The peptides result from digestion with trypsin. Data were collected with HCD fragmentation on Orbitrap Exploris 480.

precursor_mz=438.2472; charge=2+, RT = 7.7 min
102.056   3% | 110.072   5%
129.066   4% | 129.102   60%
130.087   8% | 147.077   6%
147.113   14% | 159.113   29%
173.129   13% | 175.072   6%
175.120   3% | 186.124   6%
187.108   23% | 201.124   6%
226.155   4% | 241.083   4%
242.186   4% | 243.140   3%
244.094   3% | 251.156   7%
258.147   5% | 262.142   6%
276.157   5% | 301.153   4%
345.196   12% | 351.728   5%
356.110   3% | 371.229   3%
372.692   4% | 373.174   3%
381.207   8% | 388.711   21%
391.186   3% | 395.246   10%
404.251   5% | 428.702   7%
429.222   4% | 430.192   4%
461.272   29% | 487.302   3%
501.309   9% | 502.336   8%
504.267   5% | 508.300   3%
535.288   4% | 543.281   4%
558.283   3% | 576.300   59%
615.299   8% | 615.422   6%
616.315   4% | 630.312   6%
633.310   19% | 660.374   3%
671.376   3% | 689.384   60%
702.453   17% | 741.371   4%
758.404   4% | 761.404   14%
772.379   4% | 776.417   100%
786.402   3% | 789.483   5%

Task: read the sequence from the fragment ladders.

The 2+ precursor at m/z 438.2472 corresponds to a neutral mass of 874.480 Da.

y series (read from the C-terminus; start 19.018, water plus a proton):
y1 147.113: +128.095 = K
y2 276.157: +129.044 = E
y3 404.251: +128.094 = K
y4 461.272: +57.021 = G
y5 576.300: +115.028 = D
y6 689.384: +113.084 = L/I
y7 776.417: +87.033 = S
Interval from the last y ion to the full peptide (MH+): 99.07 = V

VSIDGKEK matches; calculated mass 874.476 Da. Caveat: nothing in these steps tells L from I.

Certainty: 99%
Annotation: 147.113 (y1) | 276.157 (y2) | 404.251 (y3) | 461.272 (y4) | 576.300 (y5) | 689.384 (y6) | 345.196 (y6++) | 776.417 (y7) | 388.711 (y7++) | 187.108 (b2) | 129.102 (y1-H2O) | 130.087 (y1-NH3) | 258.147 (y2-H2O) | 671.376 (y6-H2O) | 758.404 (y7-H2O) | 159.113 (a2) | 173.129 (int SI-CO) | 186.124 (int GK) | 201.124 (int SI) | 301.153 (int DGK) | 373.174 (int SIDG) | 430.192 (int DGKE) | 102.056 (immonium E)
Likely also present: SSSINKLK, 2+, precursor 438.76. Ions: 175.072 (b2) | 502.336 (y4) | 615.422 (y5) | 702.453 (y6) | 789.483 (y7)